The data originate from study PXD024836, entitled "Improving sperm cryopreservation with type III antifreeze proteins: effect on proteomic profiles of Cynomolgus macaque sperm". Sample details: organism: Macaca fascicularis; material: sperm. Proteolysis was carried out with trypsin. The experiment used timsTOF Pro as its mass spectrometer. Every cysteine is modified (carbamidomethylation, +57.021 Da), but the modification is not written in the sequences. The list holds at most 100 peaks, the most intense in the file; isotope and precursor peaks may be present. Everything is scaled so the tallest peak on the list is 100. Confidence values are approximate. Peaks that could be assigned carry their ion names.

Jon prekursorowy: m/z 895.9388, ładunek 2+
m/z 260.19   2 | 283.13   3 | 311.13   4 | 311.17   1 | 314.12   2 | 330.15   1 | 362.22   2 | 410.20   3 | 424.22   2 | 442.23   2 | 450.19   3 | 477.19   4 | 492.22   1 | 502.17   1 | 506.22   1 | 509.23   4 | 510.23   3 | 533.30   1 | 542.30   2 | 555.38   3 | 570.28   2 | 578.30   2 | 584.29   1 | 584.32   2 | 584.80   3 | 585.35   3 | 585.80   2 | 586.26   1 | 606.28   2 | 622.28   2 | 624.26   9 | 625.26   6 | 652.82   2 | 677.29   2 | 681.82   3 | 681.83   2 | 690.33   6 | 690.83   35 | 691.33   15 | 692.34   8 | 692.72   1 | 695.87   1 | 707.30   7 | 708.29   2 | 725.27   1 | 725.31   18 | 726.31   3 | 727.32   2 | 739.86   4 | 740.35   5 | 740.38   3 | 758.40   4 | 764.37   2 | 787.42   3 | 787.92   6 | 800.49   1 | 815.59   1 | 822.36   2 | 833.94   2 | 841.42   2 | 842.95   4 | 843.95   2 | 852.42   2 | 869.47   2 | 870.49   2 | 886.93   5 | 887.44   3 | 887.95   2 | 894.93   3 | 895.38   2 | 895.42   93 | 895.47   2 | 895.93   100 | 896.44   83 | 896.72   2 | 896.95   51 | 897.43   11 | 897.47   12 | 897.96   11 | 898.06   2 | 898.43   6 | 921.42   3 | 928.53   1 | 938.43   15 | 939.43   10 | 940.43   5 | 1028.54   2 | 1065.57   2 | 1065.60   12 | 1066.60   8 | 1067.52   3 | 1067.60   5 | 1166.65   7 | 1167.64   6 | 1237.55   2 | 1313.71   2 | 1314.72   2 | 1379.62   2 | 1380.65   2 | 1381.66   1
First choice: unidentified